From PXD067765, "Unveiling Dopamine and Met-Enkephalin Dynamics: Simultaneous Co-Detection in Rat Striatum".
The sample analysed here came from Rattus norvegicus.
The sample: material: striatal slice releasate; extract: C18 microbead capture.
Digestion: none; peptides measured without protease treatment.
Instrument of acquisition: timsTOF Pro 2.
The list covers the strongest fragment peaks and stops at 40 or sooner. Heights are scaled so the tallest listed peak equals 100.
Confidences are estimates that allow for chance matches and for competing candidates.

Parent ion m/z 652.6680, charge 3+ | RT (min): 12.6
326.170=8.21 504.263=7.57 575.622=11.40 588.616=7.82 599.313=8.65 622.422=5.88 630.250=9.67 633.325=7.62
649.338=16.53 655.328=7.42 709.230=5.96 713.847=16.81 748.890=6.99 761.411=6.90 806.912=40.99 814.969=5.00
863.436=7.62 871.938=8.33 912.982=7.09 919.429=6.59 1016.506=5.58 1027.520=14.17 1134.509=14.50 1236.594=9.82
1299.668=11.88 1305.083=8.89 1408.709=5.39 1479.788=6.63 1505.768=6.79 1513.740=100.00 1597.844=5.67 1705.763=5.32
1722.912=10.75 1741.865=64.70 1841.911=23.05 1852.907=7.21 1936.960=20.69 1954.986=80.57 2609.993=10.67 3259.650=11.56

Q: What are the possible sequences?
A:
  LTEVSETVAQHKEERLS (confidence 0.99)

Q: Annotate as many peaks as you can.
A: 326.170 (b3-H2O) | 504.263 (y4) | 633.325 (y5) | 649.338 (y11++) | 713.847 (y12++) | 748.890 (y13-NH3++) | 761.411 (y6) | 806.912 (y14++) | 1408.709 (y12-H2O) | 1513.740 (y13) | 1741.865 (y15)

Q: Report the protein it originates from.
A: Reticulon-4 (Rtn4, Q9JK11), residues 748 to 764.

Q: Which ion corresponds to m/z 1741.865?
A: m/z 1741.865: y15, the last 15 residues (EVSETVAQHKEERLS), charge 1+.

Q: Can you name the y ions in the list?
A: y4, y5, y6, y11, y12, y13, y14 and y15.

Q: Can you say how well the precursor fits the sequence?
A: That is an error of -7.1 ppm, since the calculated m/z is 652.6726.